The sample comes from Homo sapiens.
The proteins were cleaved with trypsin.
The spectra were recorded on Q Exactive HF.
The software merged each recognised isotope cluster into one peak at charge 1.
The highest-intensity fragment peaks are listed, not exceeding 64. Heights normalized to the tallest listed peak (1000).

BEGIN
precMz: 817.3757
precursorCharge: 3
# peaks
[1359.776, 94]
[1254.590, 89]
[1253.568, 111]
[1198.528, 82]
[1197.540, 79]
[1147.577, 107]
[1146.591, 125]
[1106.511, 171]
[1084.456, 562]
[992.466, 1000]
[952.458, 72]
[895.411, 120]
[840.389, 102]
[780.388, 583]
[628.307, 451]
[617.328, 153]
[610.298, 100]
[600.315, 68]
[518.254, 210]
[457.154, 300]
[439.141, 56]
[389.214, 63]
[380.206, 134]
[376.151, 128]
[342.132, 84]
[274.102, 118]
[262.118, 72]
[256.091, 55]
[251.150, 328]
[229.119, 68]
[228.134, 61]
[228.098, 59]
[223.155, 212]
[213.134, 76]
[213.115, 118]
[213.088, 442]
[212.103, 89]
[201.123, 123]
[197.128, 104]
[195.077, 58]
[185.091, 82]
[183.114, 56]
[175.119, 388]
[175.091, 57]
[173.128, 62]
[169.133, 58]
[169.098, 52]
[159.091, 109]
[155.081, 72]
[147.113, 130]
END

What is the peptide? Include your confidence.
* HIFTEPDEDLFNPDYVEVDR (near certain, 99%)

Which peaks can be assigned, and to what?
y1	175.119
internal PD-CO	185.091
internal DL-CO	201.123
internal NP	212.103
internal PD	213.088
a2	223.155
internal DL	229.119
b2	251.150
internal FN	262.118
internal PDY	376.151
b3-H2O	380.206
y3	389.214
internal PDED	457.154
y4	518.254
a5	600.315
b5-H2O	610.298
y5	617.328
b5	628.307
y6	780.388
b7	840.389
y7	895.411
y8	992.466
b9	1084.456
y9	1106.511
b10	1197.540
y10	1253.568

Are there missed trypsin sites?
None were missed.

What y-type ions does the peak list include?
y1, y3, y4, y5, y6, y7, y8, y9 and y10.